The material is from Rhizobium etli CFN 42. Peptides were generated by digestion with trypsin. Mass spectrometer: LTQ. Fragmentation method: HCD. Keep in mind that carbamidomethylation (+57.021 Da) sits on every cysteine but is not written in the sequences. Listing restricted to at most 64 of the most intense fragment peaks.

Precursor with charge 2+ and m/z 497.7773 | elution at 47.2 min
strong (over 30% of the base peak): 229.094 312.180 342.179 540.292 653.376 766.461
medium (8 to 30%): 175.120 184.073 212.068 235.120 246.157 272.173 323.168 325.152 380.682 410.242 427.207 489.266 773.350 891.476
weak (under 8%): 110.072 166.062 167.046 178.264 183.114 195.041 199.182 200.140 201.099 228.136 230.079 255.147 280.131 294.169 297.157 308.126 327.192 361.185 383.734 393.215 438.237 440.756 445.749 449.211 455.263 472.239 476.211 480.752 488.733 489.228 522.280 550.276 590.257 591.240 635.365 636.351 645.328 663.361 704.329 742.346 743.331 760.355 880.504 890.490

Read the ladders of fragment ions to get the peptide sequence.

Precursor neutral mass is 993.540 Da (m/z 497.7773, charge state 2+).

Stepping through the y ions from the C-terminus, beginning from water plus a proton (19.018):
y1 175.120: +156.102 = R
y2 312.180: +137.060 = H
y3 427.207: +115.027 = D
y4 540.292: +113.085 = L/I
y5 653.376: +113.084 = L/I
y6 766.461: +113.085 = L/I
y7 880.504: +114.043 = N
From the final y ion to the whole peptide (MH+): 114.04 = N

b-ion ladder, read starting at the N-terminus, from a single proton (1.007):
b2 229.094: +228.087 = maybe M + P, or N + N; order not shown
b3 342.179: +113.085 = L/I
b4 455.263: +113.084 = L/I

Answer: the peptide is NNLLIDHR, with calculated mass 993.536 Da. Note that the steps do not separate L from I.

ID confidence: 0.99
Marked peaks:
110.072 → H immonium
175.120 → y1
200.140 → internal NL-28
201.099 → a2
212.068 → b2-17
228.136 → internal NL
229.094 → b2
294.169 → y2-18
312.180 → y2
325.152 → b3-17
327.192 → y5^2
342.179 → b3
383.734 → y6^2
427.207 → y3
438.237 → b4-17
440.756 → y7^2
455.263 → b4
489.266 → parent-17^2
522.280 → y4-18
540.292 → y4
635.365 → y5-18
636.351 → y5-17
653.376 → y5
766.461 → y6
880.504 → y7